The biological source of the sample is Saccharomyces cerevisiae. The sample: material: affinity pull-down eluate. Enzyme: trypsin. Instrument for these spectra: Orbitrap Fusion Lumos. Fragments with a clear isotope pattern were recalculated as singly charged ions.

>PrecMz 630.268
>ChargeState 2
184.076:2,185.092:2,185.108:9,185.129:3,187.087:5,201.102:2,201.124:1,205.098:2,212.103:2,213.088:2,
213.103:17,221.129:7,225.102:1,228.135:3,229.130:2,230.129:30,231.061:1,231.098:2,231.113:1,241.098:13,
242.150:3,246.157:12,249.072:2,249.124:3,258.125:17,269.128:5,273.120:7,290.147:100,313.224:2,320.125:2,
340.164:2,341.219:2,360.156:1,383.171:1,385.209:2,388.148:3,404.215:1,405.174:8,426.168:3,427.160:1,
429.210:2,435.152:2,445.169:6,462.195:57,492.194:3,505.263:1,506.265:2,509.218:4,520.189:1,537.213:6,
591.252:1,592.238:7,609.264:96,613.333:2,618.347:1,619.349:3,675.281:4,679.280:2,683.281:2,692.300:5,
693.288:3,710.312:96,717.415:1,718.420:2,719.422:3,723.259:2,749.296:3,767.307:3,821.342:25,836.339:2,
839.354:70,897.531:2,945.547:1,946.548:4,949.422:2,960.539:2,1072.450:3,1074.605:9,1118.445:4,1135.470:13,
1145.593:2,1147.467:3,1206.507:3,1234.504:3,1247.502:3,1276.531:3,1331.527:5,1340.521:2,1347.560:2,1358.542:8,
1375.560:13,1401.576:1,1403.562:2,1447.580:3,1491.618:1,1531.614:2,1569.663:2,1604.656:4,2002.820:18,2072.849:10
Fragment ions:
- 290.15: y(2)+
- 609.26: y(5)+
- 710.31: y(6)+
- 839.35: y(7)+
- 462.20: y(4)+
- 230.13: a(2)+
- 821.34: y(7)-H2O+
- 258.13: b(2)+
- 405.17: y(3)+
- 273.12: y(2)-NH3+
- 221.13: int TF-CO
- 592.24: y(5)-NH3+
- 445.17: y(4)-NH3+
- 692.30: y(6)-H2O+
- 693.29: y(6)-NH3+
- 388.15: y(3)-NH3+
- 249.12: int TF
- 213.09: int ET-H2O
- 435.15: int FGDD
- 205.10: int FG
- 231.10: int ET
- 320.13: int FGD
- 231.06: int DD
- 591.25: y(5)-H2O+
- 231.11: int TF-H2O
Match: WAYETFGDDR
ID confidence: 99%
Modifications: none
Calculated mass: 1258.5255 Da
Bond coverage: 7 of 9
Taxon: Saccharomyces cerevisiae
Residues whose order the peaks leave open: W1-A2, D9-R10